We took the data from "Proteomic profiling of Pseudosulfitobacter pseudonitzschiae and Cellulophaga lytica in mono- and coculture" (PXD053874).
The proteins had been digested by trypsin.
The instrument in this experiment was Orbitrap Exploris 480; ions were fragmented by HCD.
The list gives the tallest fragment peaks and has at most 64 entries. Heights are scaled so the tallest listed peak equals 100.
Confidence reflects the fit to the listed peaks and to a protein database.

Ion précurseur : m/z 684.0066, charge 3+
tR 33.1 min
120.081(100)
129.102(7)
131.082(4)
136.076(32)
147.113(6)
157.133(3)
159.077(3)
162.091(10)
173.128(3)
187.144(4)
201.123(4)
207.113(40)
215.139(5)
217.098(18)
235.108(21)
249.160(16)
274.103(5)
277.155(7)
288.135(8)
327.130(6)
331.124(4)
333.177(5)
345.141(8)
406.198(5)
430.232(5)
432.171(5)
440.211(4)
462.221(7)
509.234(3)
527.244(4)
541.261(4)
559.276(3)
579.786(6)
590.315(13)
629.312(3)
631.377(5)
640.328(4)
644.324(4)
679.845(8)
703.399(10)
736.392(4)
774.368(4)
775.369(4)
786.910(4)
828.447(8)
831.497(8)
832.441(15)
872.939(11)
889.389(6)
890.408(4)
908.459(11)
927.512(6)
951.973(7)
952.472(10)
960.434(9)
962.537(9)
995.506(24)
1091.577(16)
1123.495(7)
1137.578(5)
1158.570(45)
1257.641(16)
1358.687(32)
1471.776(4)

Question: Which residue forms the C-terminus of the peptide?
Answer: The residue is lysine (K).

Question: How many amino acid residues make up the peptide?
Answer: Number of residues: 18.

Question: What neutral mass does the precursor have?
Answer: Applying (m/z − 1.00728) × 3 yields 2048.998 Da.

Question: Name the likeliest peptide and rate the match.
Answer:
* FSAGDTITVYYEIKEGEK (confident, 99%)

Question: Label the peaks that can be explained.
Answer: 120.081 -> Imm-F, 129.102 -> y1-H2O, 131.082 -> int SA-CO, 136.076 -> Imm-Y, 147.113 -> y1, 159.077 -> int SA, 173.128 -> int TV-CO, 187.144 -> int TI-CO, 201.123 -> int TV, 207.113 -> a2, 215.139 -> int TI, 217.098 -> b2-H2O, 235.108 -> b2, 274.103 -> int GDT, 288.135 -> b3-H2O, 331.124 -> int SAGD, 333.177 -> y3, 345.141 -> int AGDT, 462.221 -> y4, 579.786 -> y9^2, 590.315 -> y5, 679.845 -> y11^2, 703.399 -> y6, 736.392 -> y12^2, 775.369 -> b8-H2O, 786.910 -> y13^2, 832.441 -> y7, 872.939 -> y15^2, 908.459 -> y16^2, 951.973 -> y17^2, 952.472 -> y17^2+i, 995.506 -> y8, 1158.570 -> y9, 1257.641 -> y10, 1358.687 -> y11, 1471.776 -> y12
Probable co-eluting peptide: YIEMSLSGNIIK/2 at m/z 684.37, with 277.155 -> b2, 406.198 -> b3, 631.377 -> y6, 831.497 -> y8, 962.537 -> y9, 1091.577 -> y10